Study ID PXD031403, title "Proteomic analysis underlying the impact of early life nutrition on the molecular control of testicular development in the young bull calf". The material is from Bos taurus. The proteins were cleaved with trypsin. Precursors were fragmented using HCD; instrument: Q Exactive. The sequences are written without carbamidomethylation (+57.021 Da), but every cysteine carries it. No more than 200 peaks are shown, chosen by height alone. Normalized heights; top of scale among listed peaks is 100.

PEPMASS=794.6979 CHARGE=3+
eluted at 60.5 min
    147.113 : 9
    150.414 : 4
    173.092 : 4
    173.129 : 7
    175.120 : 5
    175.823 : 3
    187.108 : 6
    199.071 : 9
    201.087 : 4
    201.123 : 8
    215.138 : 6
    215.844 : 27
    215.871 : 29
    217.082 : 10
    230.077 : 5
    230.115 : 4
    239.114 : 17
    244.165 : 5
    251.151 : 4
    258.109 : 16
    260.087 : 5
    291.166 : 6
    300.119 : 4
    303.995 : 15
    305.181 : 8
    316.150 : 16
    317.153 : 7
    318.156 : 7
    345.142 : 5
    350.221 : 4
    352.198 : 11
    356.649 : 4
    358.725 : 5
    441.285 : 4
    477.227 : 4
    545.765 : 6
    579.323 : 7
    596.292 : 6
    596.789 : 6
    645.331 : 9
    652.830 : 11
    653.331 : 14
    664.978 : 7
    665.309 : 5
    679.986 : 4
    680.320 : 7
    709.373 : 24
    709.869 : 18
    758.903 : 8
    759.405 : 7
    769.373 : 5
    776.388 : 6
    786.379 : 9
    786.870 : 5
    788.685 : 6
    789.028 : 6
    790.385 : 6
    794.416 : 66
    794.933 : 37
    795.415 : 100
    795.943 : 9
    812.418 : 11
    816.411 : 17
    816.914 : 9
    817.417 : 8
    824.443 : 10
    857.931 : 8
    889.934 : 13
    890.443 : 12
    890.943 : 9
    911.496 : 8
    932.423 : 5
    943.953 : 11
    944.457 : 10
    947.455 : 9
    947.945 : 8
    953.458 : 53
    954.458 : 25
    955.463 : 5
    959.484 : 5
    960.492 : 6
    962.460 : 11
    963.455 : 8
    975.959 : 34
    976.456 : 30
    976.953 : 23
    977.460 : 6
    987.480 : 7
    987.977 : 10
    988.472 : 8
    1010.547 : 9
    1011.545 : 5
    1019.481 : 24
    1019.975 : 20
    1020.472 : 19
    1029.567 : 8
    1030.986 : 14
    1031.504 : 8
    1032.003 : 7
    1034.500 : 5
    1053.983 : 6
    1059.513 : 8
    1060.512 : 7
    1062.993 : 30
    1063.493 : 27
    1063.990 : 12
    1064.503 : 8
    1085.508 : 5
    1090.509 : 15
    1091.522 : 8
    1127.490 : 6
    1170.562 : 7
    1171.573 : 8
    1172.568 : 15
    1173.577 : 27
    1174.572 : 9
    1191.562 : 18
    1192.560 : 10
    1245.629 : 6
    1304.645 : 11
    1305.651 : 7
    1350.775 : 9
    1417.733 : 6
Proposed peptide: GAESSGDM[Oxidation]DVLLTHPSFTSESAK [0.99]
Mods: oxidation on M8
Error: +1.1 ppm
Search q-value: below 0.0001
From protein: DNA polymerase beta (POLB, Q27958)
Location: 184-206
Neutral mass: 2381.072 Da
Stretches of unproven order: G1-E3, P15-S16, F17-E20, S21-A22
Peak labels:
m/z 147.11: y1
m/z 305.18: y3
m/z 769.37: y7
m/z 953.46: y9
m/z 477.23: y9^2
m/z 1090.51: y10
m/z 545.77: y10^2
m/z 1191.56: y11
m/z 596.29: y11^2
m/z 1304.65: y12
m/z 652.83: y12^2
m/z 1417.73: y13
m/z 709.37: y13^2
m/z 758.90: y14^2
m/z 816.41: y15^2
m/z 889.93: y16^2
m/z 947.46: y17^2
m/z 975.96: y18^2
m/z 1019.48: y19^2
m/z 1062.99: y20^2
m/z 258.11: b3
m/z 345.14: b4
m/z 201.12: y2-NH3
m/z 1173.58: y11-H2O
m/z 857.93: y16-CH4SO^2
m/z 987.48: y19-CH4SO^2
m/z 1030.99: y20-CH4SO^2
m/z 1053.98: y20-H2O^2
m/z 230.12: a3
m/z 788.69: precursor-H2O^3
m/z 173.09: int AE-CO
m/z 199.07: int ES-H2O
m/z 201.09: int AE
m/z 215.14: int LT
m/z 217.08: int ES
m/z 239.11: int TH
m/z 260.09: int SGD
m/z 352.20: int LTH
m/z 596.79: y11^2 13C
m/z 653.33: y12^2 13C
m/z 709.87: y13^2 13C
m/z 759.41: y14^2 13C
m/z 816.91: y15^2 13C
m/z 817.42: y15^2 13C2
m/z 890.44: y16^2 13C
m/z 890.94: y16^2 13C2
m/z 954.46: y9 13C
m/z 955.46: y9 13C2
m/z 976.46: y18^2 13C
m/z 976.95: y18^2 13C2
m/z 977.46: y18^2 13C3
m/z 987.98: y19-CH4SO^2 13C
m/z 988.47: y19-CH4SO^2 13C2
m/z 1019.98: y19^2 13C
m/z 1020.47: y19^2 13C2
m/z 1063.49: y20^2 13C
m/z 1063.99: y20^2 13C2
m/z 1174.57: y11-H2O 13C
m/z 1192.56: y11 13C
m/z 1305.65: y12 13C